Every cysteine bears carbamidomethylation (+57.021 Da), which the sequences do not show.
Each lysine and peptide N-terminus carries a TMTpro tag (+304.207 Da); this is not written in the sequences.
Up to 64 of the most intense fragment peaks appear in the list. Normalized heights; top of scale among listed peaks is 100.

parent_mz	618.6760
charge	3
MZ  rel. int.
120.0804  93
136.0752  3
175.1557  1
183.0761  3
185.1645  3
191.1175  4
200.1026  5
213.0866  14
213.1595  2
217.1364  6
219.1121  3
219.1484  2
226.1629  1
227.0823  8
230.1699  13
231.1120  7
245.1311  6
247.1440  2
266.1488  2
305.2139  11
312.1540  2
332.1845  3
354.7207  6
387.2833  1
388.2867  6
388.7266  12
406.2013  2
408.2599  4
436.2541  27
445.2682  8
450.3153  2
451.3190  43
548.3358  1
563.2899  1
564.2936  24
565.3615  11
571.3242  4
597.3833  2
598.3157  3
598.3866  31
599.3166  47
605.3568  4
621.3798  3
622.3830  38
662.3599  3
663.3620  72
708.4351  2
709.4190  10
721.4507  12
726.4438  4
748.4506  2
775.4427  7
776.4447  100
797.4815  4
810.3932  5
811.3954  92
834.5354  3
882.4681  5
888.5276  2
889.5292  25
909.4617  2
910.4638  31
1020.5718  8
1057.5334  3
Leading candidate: MYPDVFAQFK
How sure: 0.99
PTMs: only the fixed ones | Molecular formula: C76[13C]14H134N14[15N]4O21S | Calculated monoisotopic mass: 1853.0043 Da | Precursor error: +1.0 ppm | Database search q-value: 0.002 | Protein match: Pyruvate carboxylase, mitochondrial (Pc, P52873) | Location: 1012-1021 | Species: Rattus norvegicus | Measured neutral mass: 1853.006 Da | Cleavage: one end was not made by the enzyme | Residues whose order the peaks leave open: P3-D4
Assigned peaks:
451.3190  y1
226.1629  y1++
598.3866  y2
726.4438  y3
797.4815  y4
436.2541  b1
599.3166  b2
811.3954  b4
910.4638  b5
1057.5334  b6
708.4351  y3-H2O
709.4190  y3-NH3
408.2599  a1
571.3242  a2
882.4681  a5
191.1175  internal-FA-CO
200.1026  internal-AQ
213.0866  internal-PD
219.1121  internal-FA
219.1484  internal-VF-CO
247.1440  internal-VF
312.1540  internal-PDV
120.0804  immonium F
136.0752  immonium Y
305.2139  cleaved tag

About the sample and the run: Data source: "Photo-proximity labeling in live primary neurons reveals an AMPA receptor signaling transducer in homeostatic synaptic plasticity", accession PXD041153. Origin (species): Rattus norvegicus. Experimental condition: material: primary neurons. Proteins were subjected to digestion with trypsin. Instrument: Orbitrap Exploris 480. Note that fragments of known charge are reported as if singly charged.